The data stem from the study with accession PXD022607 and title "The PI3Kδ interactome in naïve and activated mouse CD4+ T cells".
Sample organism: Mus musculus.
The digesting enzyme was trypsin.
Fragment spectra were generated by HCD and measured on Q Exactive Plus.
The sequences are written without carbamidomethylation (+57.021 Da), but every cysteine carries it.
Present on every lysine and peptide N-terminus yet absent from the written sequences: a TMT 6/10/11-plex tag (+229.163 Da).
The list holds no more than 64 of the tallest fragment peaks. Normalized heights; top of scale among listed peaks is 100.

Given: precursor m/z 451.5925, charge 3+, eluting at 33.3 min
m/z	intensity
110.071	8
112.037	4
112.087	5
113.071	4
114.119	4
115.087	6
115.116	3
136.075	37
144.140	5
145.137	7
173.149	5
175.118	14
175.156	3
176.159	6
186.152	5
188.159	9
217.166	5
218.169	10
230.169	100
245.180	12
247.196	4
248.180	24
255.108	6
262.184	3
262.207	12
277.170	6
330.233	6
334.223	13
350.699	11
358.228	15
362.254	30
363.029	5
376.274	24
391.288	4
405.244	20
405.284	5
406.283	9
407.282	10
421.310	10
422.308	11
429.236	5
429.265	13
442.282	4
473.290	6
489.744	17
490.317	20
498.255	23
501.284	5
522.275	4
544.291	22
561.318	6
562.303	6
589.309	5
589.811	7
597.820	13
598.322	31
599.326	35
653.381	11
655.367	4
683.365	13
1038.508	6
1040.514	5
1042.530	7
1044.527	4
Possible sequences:
#1 QADRYNK	99%
Chemical formula: C53[13C]8H99N15[15N]2O17; Precursor error: -4.2 ppm; Explained intensity: 40%; Cleavages seen: 6 of 6; Protein: Golgin subfamily A member 2 (Golga2, Q921M4); Protein positions: 281-287; Species: Mus musculus; Precursor neutral mass: 1351.756 Da; Residues whose order the peaks leave open: none
Matched peaks: 112.087 R-NH3 immonium; 136.075 Y immonium; 230.169 intact tag; 330.233 a1; 350.699 b4++; 358.228 b1; 376.274 y1; 405.244 y4++; 429.265 b2; 473.290 y2-NH3; 490.317 y2; 544.291 b3; 653.381 y3; 683.365 b4-NH3